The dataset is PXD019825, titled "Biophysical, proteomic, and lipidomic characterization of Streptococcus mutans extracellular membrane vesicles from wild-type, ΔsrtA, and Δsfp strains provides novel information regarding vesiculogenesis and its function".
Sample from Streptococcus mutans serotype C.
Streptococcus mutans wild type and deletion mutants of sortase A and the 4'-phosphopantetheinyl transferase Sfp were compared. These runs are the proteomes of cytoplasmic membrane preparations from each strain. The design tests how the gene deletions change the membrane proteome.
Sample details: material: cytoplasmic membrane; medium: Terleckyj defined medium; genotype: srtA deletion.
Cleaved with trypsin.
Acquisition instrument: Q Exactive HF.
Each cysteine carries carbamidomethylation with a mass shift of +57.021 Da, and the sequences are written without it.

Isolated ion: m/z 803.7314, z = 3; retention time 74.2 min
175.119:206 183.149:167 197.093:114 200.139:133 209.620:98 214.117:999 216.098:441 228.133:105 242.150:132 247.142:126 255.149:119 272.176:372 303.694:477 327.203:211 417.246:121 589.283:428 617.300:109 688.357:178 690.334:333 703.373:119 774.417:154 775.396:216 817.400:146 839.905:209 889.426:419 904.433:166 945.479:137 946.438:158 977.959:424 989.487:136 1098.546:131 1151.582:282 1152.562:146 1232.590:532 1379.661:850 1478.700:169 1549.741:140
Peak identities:
175.119,y1 +R
589.283,y4 +HYN
688.357,y5 +V
817.400,y6 +E
945.479,y7 +K
1232.590,y10 +GTE
1379.661,y11 +F
690.334,y11^2
775.396,y13^2 +AV
839.905,y14^2 +E
904.433,y15^2 +E
977.959,y16^2 +F
1098.546,y18^2 +LQ
214.117,b2 +VN
327.203,b3 +L
197.093,b2-17
200.139,internal NL-28
228.133,internal NL
242.150,internal LQ
247.142,internal VF
Assignment: VNLQFEEAVFGTEKEVHYNR (confidence 0.99)
From protein: Chaperone protein DnaJ (dnaJ, Q8DWH2)
Organism: Streptococcus mutans